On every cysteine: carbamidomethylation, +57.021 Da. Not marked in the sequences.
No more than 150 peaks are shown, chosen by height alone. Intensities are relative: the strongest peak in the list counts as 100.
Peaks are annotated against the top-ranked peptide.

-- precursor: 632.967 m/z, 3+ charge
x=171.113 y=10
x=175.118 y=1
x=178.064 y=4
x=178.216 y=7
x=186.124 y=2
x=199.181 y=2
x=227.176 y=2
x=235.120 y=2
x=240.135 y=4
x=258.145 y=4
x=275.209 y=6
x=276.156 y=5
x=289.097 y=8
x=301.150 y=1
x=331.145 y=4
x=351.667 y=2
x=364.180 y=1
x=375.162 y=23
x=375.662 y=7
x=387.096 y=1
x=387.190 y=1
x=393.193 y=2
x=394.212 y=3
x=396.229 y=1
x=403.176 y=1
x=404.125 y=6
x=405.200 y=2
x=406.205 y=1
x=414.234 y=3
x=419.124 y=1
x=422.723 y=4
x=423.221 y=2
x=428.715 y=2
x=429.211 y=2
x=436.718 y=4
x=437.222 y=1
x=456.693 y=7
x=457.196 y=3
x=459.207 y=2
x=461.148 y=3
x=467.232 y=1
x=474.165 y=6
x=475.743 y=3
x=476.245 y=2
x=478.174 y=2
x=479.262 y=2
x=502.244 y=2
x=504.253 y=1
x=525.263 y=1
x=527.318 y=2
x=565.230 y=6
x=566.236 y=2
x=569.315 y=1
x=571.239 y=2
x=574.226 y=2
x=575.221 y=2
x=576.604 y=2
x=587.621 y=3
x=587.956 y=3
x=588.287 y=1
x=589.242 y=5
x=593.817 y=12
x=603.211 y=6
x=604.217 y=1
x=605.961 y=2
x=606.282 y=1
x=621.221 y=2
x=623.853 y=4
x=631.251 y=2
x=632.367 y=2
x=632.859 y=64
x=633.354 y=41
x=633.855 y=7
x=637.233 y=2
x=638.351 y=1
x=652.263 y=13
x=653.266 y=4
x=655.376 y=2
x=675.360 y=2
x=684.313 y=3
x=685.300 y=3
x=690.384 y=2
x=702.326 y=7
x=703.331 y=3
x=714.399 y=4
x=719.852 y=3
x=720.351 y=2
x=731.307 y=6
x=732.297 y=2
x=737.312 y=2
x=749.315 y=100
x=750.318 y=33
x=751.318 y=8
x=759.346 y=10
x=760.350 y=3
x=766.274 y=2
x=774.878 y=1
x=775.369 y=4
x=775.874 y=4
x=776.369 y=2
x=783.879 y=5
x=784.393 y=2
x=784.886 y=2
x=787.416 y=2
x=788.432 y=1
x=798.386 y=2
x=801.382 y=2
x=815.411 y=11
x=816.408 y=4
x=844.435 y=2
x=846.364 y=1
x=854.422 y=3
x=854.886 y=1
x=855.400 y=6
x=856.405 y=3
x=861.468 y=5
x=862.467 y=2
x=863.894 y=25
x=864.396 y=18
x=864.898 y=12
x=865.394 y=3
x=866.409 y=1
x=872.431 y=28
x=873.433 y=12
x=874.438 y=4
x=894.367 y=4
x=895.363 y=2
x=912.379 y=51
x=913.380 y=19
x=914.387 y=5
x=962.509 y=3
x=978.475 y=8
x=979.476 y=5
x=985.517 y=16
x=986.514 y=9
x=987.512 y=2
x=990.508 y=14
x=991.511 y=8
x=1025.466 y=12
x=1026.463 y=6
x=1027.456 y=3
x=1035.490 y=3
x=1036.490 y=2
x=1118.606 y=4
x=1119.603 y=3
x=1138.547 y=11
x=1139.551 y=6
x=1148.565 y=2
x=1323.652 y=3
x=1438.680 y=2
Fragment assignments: y2 +EK (276.156), y3 +E (405.200), y4 +C (565.230), y5 +S (652.263), y6 +P (749.315), y6++ (375.162), y7 +Y (912.379), y7++ (456.693), y8 +I (1025.466), y9 +L (1138.547), y11 +GK (1323.652), y12 +D (1438.680), y12++ (719.852), y13++ +Q (783.879), y14++ +C (863.894), b2 +AV (171.113), b3 +C (331.145), b4 +Q (459.207), b5 +D (574.226), b6 +G (631.251), b7 +K (759.346), b8 +L (872.431), b8++ (436.718), b9 +I (985.517), y2-H2O (258.145), y3-H2O (387.190), y6-H2O (731.307), y6-NH3 (732.297), y7-H2O (894.367), y13-H2O++ (774.878), y13-NH3++ (775.369), y14-H2O++ (854.886), b8-H2O (854.422), b8-NH3 (855.400), a8 (844.435), internal GK (186.124), internal LI-CO (199.181), internal LI (227.176), internal CQ (289.097), internal DGK (301.150), internal CQD (404.125), internal DGKL (414.234), internal CEE (419.124), internal QDGK (429.211), internal CQDG (461.148), internal PSCE (474.165), internal PSCEE (603.211), y6++ isotope (375.662), y3 isotope (406.205), b8++ isotope (437.222), y7++ isotope (457.196), y4 isotope (566.236), internal PSCEE isotope (604.217), y5 isotope (653.266), y12++ isotope (720.351), y6 isotope (750.318), y6 2nd isotope (751.318), b7 isotope (760.350), y13-NH3++ isotope (775.874), y13-NH3++ 2nd isotope (776.369), b8-NH3 isotope (856.405), y14++ isotope (864.396), y14++ 2nd isotope (864.898), y14++ 3rd isotope (865.394), b8 isotope (873.433), b8 2nd isotope (874.438), y7-H2O isotope (895.363), y7 isotope (913.380), y7 2nd isotope (914.387), b9 isotope (986.514), b9 2nd isotope (987.512), y8 isotope (1026.463), y9 isotope (1139.551)
Peptide call: AVCQDGKLIYPSCEEK
Est. probability: 0.99
Also possible: none in contention
Modified residues: only the fixed ones
Calculated mass: 1895.8757 Da
Share of listed intensity explained: 64%
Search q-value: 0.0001
Neutral mass: 1895.879 Da
Likely co-fragmented peptide: MRDVVLFEKK [z=2] - y2 (275.209), b3 (403.176), b4 (502.244), b6 (714.399), b7 (861.468), b8 (990.508), b9 (1118.606)

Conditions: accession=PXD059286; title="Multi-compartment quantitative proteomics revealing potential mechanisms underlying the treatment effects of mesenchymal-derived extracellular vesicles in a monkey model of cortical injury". Sample origin: Macaca mulatta. Recorded for this sample: material: depleted plasma; health: cortical injury of primary motor cortex; time: 14 days after injury (before second infusion). enzyme=trypsin. Measured on Orbitrap Fusion Lumos (HCD).